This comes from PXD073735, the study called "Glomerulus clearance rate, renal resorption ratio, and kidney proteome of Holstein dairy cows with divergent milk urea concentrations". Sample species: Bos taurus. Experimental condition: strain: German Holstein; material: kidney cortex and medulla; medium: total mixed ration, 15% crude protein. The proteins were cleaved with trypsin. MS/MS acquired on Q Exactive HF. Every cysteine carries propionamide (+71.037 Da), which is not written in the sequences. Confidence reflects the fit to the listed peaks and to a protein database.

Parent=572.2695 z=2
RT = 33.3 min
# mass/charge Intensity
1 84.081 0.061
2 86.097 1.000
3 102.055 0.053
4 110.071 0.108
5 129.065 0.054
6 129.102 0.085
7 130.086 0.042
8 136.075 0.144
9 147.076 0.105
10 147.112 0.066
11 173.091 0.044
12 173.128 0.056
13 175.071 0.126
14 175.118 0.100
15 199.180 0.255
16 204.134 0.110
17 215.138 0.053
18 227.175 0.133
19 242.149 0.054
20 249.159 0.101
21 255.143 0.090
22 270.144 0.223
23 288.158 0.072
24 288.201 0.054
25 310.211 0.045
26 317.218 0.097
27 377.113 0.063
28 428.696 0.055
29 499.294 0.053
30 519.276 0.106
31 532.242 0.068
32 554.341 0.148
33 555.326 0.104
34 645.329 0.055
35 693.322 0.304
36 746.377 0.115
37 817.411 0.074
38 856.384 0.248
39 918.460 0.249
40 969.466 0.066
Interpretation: SSLYCSDIGK (0.99)
Mods: only the fixed ones; Calculated mass: 1142.5278 Da; Explained intensity: 59%; Backbone bonds with an ion: 7 of 9; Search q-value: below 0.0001; Protein: 2-oxoadipate dehydrogenase complex component E1 (DHTKD1, A0A3Q1M6S6); Position in protein: 380-389; Neutral mass: 1142.524 Da; Residues whose order the peaks leave open: S6-D7
Annotated peaks: 84.081 K-NH3 immonium; 86.097 L/I immonium; 129.102 y1-H2O; 130.086 y1-NH3; 136.075 Y immonium; 147.076 a2; 147.112 y1; 175.071 b2; 204.134 y2; 270.144 b3-H2O; 288.158 b3; 317.218 y3; 377.113 CSD internal; 428.696 y7^2; 519.276 y5; 693.322 y6; 856.384 y7; 969.466 y8
Probably co-isolated: ILTATIENNR, charge 2, m/z 572.82; its peaks: 175.118 y1; 227.175 b2; 532.242 y4; 645.329 y5; 746.377 y6; 817.411 y7; 918.460 y8